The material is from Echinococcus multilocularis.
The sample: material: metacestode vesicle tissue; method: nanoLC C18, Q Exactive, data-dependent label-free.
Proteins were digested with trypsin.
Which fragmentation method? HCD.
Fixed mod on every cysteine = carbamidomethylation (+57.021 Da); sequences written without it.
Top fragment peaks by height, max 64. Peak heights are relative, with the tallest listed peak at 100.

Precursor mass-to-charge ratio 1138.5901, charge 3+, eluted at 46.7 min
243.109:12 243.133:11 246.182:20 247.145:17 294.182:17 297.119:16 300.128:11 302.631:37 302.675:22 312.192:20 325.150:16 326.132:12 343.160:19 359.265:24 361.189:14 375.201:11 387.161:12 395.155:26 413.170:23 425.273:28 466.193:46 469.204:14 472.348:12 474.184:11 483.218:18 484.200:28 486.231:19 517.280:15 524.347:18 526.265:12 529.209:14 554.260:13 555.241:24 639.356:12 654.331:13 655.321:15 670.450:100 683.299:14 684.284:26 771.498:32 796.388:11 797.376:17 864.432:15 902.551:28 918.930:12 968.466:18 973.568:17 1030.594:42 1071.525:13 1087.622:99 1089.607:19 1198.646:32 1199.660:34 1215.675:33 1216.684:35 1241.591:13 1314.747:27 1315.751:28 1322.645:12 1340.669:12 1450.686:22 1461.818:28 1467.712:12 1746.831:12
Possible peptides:
1. QVDSAAELFQHLQSGQNVFVQGGAMTPTILVK - 90%
PTMs: none
Monoisotopic mass: 3412.7449 Da
Mass error: +1.0 ppm
Explained intensity: 76%
Bond coverage: 14 of 31
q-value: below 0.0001
Neutral mass: 3412.748 Da
Order not shown by the fragments: Q1-D3, S4-Q13, S14-V18, P27-T28, V31-K32
What each peak is: 243.109 is internal QN, 243.133 is internal EL, 246.182 is y2, 247.145 is internal VF, 294.182 is internal PTI-H2O, 300.128 is internal GQN, 312.192 is internal PTI, 325.150 is b3-H2O, 326.132 is b3-NH3, 343.160 is b3, 359.265 is y3, 361.189 is internal NVF, 375.201 is internal FVQ, 387.161 is internal SGQN, 413.170 is b4-NH3, 425.273 is internal PTIL, 472.348 is y4, 483.218 is b5-H2O, 484.200 is b5-NH3, 524.347 is internal PTILV, 554.260 is b6-H2O, 555.241 is b6-NH3, 670.450 is y6, 683.299 is b7-H2O, 684.284 is b7-NH3, 771.498 is y7, 796.388 is b8-H2O, 797.376 is b8-NH3, 902.551 is y8, 918.930 is b17-NH3²⁺, 968.466 is b18-NH3²⁺, 973.568 is y9, 1030.594 is y10, 1071.525 is b10-H2O, 1087.622 is y11, 1198.646 is y12-NH3, 1199.660 is y12-NH3 13C, 1215.675 is y12, 1216.684 is y12 13C, 1314.747 is y13, 1315.751 is y13 13C, 1322.645 is b12-NH3, 1450.686 is b13-NH3, 1461.818 is y14, 1467.712 is b13